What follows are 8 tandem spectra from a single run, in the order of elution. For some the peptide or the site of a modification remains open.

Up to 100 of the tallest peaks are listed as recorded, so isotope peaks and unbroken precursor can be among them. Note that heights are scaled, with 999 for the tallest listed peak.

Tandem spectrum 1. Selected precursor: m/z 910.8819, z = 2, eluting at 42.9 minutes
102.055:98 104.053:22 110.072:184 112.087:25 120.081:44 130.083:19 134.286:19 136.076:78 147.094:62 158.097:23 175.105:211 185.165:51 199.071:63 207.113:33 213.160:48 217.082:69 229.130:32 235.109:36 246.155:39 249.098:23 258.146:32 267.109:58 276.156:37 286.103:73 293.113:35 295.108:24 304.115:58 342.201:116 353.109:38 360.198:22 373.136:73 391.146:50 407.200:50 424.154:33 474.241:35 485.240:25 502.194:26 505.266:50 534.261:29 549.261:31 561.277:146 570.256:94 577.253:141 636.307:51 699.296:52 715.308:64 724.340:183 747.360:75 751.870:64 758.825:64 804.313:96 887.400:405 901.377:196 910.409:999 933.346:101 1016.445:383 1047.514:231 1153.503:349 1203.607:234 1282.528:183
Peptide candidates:
1. SSESFEHEYYSNNAR selected as M+1 (almost certain)
Measured neutral mass: 1819.749 Da (M+1 peak)
Annotated peaks:
y7	887.40
y8	1016.45
y9	1153.50
precursor-18(2+)	901.38
Imm-H	110.07
y10	1282.53
y6	724.34
y5	561.28
y9(2+)	577.25
b8	933.35
Imm-E	102.06
b7	804.31
Imm-Y	136.08
b4-18	373.14
b3-18	286.10
internal SE	217.08
y12(2+)	758.83
y11(2+)	715.31
internal SE-18	199.07
internal EH	267.11
b3	304.12
b4	391.15
Imm-F	120.08
y2	246.16
internal SF	235.11
y4	474.24
internal EY	293.11
internal SF-28	207.11
y2-17	229.13
Imm-R-17	112.09
internal EH-18	249.10
y3	360.20

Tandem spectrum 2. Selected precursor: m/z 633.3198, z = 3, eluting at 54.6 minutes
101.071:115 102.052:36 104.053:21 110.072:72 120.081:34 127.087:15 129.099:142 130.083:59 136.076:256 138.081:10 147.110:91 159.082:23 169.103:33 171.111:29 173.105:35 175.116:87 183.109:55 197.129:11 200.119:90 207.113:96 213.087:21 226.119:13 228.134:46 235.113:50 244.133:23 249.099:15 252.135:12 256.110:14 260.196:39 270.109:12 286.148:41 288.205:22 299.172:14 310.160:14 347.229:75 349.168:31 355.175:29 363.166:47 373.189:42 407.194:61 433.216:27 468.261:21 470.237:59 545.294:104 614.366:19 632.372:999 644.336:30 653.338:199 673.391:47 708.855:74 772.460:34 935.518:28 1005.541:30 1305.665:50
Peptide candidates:
1. YAQVEPDGTYVKPVSDK selected as M+2 (almost certain)
Measured neutral mass: 1896.938 Da (M+2 peak)
Annotated peaks:
Imm-Y	136.08
y12(2+)	653.34
Imm-Q	101.07
y5	545.29
a2	207.11
y1	147.11
y13-18(2+)	708.86
y12	1305.67
b3	363.17
y6	673.39
internal QV	228.13
y7	772.46
y3	349.17
y12-18(2+)	644.34
y8	935.52
y2-18	244.13
y8(2+)	468.26
internal PD	213.09
internal AQV	299.17
internal PDG	270.11
internal PV	197.13

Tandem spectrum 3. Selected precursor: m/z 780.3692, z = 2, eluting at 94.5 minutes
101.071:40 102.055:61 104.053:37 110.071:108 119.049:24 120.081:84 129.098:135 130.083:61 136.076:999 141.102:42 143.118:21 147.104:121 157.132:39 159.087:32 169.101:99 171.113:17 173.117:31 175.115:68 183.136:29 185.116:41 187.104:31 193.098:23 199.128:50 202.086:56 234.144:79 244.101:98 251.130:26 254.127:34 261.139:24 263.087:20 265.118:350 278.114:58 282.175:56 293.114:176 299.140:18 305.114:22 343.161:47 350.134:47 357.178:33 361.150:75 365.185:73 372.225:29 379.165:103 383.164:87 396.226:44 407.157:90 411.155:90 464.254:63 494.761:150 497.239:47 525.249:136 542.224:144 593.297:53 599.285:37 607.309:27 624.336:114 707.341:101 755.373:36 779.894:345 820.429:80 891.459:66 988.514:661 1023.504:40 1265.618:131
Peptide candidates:
1. YEGGYPALNEVMSK selected as M+2 (almost certain)
Measured neutral mass: 1558.724 Da (M+2 peak)
Annotated peaks:
Imm-Y	136.08
y9	988.51
a2	265.12
b2	293.11
y9(2+)	494.76
y12	1265.62
internal PALNEV	624.34
y6	707.34
b4	407.16
y7	820.43
y2	234.14
y3	365.19
y8	891.46
y4	464.25
Imm-E	102.06
internal GGY	278.11
y5	593.30
internal NEV	343.16
b3	350.13
internal PALN	396.23
Imm-M	104.05
internal LNE	357.18

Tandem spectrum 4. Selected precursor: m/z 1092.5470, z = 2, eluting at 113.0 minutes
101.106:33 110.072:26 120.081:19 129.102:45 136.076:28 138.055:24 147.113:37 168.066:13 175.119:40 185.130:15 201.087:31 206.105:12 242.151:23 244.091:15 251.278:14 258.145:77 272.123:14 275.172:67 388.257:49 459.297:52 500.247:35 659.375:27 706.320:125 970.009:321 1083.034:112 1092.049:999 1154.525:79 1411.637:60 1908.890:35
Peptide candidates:
1. EDVRPEEIADQELAEAIQK selected as M+1 (almost certain)
From protein: DNA damage inducible 1 homolog 2 (DDI2, A0A1D5NXK6) | Location: 369-387 | Measured neutral mass: 2183.079 Da (M+1 peak)
Annotated peaks:
precursor(2+)	1092.05
y17(2+)	970.01
b12(2+)	706.32
precursor-18(2+)	1083.03
b10	1154.53
y2-17	258.15
y2	275.17
b12	1411.64
y4	459.30
y3	388.26
y1-18	129.10
y1	147.11
b4	500.25
internal AE	201.09
y6	659.38
internal IQ	242.15
internal IA	185.13
internal DQ	244.09
internal AEA	272.12

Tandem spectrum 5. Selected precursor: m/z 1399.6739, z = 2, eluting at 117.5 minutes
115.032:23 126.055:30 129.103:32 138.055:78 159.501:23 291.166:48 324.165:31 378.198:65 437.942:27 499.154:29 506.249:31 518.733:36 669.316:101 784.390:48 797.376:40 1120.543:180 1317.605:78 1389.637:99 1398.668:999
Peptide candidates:
1. VVGGEDARPYSWPWQASLQYQSSGK selected as M+2 (highly likely)
From protein: pancreatic elastase II (CELA2A, A0A3Q2U6P1) | Location: 83-107 | Measured neutral mass: 2797.333 Da (M+2 peak)
Annotated peaks:
precursor(2+)	1398.67
y19(2+)	1120.54
y6	669.32
precursor-18(2+)	1389.64
b12	1317.61
y4	378.20
y3	291.17
b8	784.39
y7	797.38
y1-18	129.10
y5	506.25

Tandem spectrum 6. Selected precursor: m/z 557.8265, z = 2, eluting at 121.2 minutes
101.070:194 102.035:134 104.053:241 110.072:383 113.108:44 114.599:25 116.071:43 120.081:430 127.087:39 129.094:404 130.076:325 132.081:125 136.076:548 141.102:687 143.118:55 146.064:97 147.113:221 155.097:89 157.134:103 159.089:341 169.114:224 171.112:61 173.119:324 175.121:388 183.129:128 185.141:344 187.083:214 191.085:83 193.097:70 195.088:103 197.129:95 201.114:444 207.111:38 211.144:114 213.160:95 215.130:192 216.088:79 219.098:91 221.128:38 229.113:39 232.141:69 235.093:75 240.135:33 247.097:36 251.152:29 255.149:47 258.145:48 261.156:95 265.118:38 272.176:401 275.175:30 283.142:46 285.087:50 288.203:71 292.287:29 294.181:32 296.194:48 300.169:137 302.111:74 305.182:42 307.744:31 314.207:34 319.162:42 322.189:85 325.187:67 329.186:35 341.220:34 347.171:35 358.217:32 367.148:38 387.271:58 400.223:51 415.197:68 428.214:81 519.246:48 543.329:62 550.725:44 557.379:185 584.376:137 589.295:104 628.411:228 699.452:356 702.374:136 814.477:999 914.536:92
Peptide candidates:
1. LWDAAGLVLR selected as M+1 (almost certain)
From protein: Gem nuclear organelle associated protein 5 (GEMIN5, A0A8V0YL91) | Location: 86-95 | Measured neutral mass: 1113.638 Da (M+1 peak)
Annotated peaks:
y8	814.48
a2	272.18
y1	175.12
y7	699.45
Imm-W	159.09
y6	628.41
b2	300.17
y2	288.20
b3	415.20
y3	387.27
internal AGLV	341.22

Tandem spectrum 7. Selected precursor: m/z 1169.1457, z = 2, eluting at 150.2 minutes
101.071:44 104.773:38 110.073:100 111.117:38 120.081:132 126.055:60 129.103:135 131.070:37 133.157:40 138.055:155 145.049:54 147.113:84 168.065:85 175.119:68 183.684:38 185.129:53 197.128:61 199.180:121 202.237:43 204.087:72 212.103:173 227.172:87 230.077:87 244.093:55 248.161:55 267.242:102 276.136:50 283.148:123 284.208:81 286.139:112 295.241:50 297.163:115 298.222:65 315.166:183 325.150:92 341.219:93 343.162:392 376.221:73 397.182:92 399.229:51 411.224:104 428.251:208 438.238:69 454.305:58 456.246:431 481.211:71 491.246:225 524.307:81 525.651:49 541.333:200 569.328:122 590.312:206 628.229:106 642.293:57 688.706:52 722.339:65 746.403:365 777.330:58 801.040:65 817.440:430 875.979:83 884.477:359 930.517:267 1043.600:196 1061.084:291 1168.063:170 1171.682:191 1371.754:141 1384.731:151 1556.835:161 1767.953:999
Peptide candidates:
1. IIGDGLPNANTVQLLAGVVDQTK selected as M+1 (almost certain)
Measured neutral mass: 2336.277 Da (M+1 peak)
Annotated peaks:
y17	1767.95
b5	456.25
y8	817.44
internal VDQ	343.16
y7	746.40
y17(2+)	884.48
y9	930.52
y4	491.25
a5	428.25
y5	590.31
a6	541.33
y10	1043.60
y11	1171.68
internal NTV	315.17
internal PN	212.10
y15	1556.84
y13	1371.75
y1-18	129.10
b6	569.33
a2	199.18
internal IGD	286.14
internal VQL	341.22
internal PNAN	397.18
internal GDG	230.08
b2	227.17
y1	147.11
y17-17(2+)	875.98
y3	376.22
b5-18	438.24
internal VQLL	454.31
internal DQ	244.09
y2	248.16
internal LA	185.13
b4	399.23
Imm-Q	101.07

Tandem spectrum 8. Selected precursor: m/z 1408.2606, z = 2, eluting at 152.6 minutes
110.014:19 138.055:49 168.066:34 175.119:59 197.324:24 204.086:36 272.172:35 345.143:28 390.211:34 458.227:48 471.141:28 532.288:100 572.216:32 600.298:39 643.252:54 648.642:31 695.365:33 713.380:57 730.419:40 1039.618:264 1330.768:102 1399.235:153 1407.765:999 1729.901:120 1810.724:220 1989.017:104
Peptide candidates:
1. LSEGAIAAIMQGENVYKPVLQVINTR selected as M+1 (more likely than not)
Measured neutral mass: 2814.507 Da (M+1 peak)
Annotated peaks:
precursor(2+)	1407.77
y9	1039.62
precursor-17(2+)	1399.24
y17	1989.02
y11	1330.77
y1	175.12
b8	713.38
b5	458.23
y6	730.42
y3	390.21
b8-18	695.37
internal SEGA	345.14

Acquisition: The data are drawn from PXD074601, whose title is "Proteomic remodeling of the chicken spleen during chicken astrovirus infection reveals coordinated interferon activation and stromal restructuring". The sample comes from Gallus gallus. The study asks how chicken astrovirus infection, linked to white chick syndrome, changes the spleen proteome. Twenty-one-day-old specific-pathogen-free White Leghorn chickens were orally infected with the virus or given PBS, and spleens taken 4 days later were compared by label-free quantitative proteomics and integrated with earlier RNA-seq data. Sample details: strain: specific-pathogen-free White Leghorn; material: spleen; time: 4 days post-infection. Digestion of the proteins employed trypsin. Analysis was carried out on Q Exactive.